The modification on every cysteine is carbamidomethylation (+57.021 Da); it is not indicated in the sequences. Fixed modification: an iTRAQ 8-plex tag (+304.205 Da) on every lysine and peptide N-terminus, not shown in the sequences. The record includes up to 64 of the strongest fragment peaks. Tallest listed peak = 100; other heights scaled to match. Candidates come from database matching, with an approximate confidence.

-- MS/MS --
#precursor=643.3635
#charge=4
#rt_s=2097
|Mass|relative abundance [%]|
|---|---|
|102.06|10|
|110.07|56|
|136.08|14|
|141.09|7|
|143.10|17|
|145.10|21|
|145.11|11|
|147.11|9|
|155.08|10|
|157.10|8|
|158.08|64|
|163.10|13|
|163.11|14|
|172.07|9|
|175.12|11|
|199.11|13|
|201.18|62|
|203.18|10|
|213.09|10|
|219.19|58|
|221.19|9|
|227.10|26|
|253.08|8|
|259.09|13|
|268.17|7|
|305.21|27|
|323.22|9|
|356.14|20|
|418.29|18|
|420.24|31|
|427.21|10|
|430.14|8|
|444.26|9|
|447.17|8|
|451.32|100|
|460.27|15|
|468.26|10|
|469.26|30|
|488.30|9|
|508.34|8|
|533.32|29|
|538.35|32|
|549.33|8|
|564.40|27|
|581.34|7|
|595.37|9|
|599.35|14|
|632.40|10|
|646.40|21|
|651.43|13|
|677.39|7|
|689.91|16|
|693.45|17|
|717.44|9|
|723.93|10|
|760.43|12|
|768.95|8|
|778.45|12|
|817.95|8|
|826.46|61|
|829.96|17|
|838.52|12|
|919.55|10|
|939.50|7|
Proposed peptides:
* DLLANKDSADPEEIK (99%)
Mods: only the fixed ones | Calculated monoisotopic mass: 2569.4367 Da | Share of listed intensity explained: 34% | Bonds covered: 11 of 14 | Order not fixed by the main ion series: N5-K6, S8-A9, P11-E12
Fragment assignments: 451.32 (y1); 564.40 (y2); 693.45 (y3); 460.27 (y5 2+); 420.24 (b1); 533.32 (b2); 646.40 (b3); 717.44 (b4); 632.40 (b6 2+); 689.91 (b7 2+); 768.95 (b9 2+); 826.46 (b10 2+); 939.50 (b12 2+); 760.43 (b9-NH3 2+); 817.95 (b10-NH3 2+); 356.14 (int. PEE); 102.06 (imm(E))

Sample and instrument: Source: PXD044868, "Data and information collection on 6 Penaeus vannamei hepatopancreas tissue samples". The specimen is from Penaeus vannamei. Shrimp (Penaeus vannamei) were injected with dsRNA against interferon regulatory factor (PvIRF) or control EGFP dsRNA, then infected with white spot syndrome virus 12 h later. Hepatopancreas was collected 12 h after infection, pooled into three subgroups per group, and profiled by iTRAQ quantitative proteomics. Conditions of this sample: material: hepatopancreas; treatment: white spot syndrome virus infection; time: 12 h post infection. Cleavage enzyme: trypsin. MS instrument: Q Exactive HF.